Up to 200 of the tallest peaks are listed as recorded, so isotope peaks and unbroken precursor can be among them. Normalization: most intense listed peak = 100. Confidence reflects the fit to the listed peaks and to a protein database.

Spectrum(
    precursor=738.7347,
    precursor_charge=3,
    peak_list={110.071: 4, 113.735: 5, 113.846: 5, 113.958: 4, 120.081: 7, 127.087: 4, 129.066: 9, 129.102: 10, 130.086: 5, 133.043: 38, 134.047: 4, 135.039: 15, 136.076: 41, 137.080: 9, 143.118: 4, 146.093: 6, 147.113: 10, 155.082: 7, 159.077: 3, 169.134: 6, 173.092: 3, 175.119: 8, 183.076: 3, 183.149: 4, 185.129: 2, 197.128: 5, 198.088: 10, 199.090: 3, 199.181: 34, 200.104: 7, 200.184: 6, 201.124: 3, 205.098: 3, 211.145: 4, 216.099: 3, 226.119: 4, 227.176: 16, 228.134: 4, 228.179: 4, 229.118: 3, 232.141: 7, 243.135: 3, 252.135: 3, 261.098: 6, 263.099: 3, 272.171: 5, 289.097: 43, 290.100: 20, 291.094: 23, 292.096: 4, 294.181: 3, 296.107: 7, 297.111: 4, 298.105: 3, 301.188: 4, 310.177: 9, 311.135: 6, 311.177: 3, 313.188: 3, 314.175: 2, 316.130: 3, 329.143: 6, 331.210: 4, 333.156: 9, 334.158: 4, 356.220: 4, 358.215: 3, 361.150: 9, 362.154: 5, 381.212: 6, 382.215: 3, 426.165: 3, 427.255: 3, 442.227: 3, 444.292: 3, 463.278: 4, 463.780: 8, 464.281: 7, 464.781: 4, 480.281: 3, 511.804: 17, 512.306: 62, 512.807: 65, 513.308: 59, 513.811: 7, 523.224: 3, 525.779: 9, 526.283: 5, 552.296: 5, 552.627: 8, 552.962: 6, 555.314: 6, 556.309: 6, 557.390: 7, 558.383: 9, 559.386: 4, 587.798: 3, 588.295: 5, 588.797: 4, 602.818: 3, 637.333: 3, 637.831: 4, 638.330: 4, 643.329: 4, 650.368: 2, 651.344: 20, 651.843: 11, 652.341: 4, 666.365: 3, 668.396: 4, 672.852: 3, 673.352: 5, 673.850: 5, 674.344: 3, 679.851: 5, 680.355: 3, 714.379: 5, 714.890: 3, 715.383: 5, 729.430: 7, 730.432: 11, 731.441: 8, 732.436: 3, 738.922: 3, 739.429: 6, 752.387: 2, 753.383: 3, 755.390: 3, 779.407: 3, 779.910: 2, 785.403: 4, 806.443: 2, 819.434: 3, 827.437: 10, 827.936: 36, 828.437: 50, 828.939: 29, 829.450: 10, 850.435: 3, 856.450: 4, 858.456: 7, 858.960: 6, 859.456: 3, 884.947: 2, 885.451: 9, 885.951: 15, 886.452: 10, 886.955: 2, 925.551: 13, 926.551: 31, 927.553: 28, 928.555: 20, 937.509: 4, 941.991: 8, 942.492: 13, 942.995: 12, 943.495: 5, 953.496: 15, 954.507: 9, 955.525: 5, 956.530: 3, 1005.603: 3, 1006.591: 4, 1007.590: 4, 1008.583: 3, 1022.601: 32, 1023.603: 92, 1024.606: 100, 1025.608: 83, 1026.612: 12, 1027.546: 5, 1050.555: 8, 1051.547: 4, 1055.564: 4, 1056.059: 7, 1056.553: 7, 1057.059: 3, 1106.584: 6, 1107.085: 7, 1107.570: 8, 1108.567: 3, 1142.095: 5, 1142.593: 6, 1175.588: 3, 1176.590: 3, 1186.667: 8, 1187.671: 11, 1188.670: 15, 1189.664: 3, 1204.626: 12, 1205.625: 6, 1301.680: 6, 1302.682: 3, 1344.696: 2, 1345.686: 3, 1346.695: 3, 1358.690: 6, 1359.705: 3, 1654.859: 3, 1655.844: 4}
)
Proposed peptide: LLNGTPLFGPPGPPAAASPFHR (0.99)
Formula: C104H156N28O26
Precursor mass error: +3.5 ppm
Backbone bonds with an ion: 15 of 21
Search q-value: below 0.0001
Taxon: Bos taurus
Measured neutral mass: 2213.182 Da
Residues the ladder does not order: N3-T5, P6-L7, P19-H21
Fragment ions: 110.071 (Imm-H); 120.081 (Imm-F); 175.119 (y1); 199.181 (a2); 200.184 (a2 13C); 227.176 (b2); 228.179 (b2 13C); 381.212 (b4-NH3); 382.215 (b4-NH3 13C); 442.227 (y3-NH3); 525.779 (y10 2+); 526.283 (y10 2+ 13C); 556.309 (y4); 602.818 (y12 2+); 643.329 (y5); 651.344 (y13 2+); 651.843 (y13 2+ 13C); 652.341 (y13 2+ 13C2); 679.851 (y14 2+); 680.355 (y14 2+ 13C); 714.379 (y6); 753.383 (y15 2+); 785.403 (y7); 856.450 (y8); 858.456 (y17 2+); 858.960 (y17 2+ 13C); 859.456 (y17 2+ 13C2); 953.496 (y9); 954.507 (y9 13C); 1050.555 (y10); 1107.570 (y11); 1108.567 (y11 13C); 1204.626 (y12); 1205.625 (y12 13C); 1301.680 (y13); 1302.682 (y13 13C); 1358.690 (y14)

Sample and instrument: Sampled organism(s): Homo sapiens. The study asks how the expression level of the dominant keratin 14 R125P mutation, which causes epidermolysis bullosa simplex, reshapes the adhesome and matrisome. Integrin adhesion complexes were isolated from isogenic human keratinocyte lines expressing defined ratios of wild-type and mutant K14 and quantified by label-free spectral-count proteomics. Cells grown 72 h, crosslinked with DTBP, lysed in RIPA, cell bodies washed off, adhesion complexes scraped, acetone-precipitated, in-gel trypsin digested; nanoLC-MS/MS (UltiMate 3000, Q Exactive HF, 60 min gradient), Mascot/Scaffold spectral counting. The sample: material: integrin adhesion complexes from keratinocytes; time: 72 h culture; extract: DTBP-crosslinked integrin adhesion complex isolation, in-gel trypsin digestion. The digesting enzyme was trypsin. MS used: Q Exactive HF.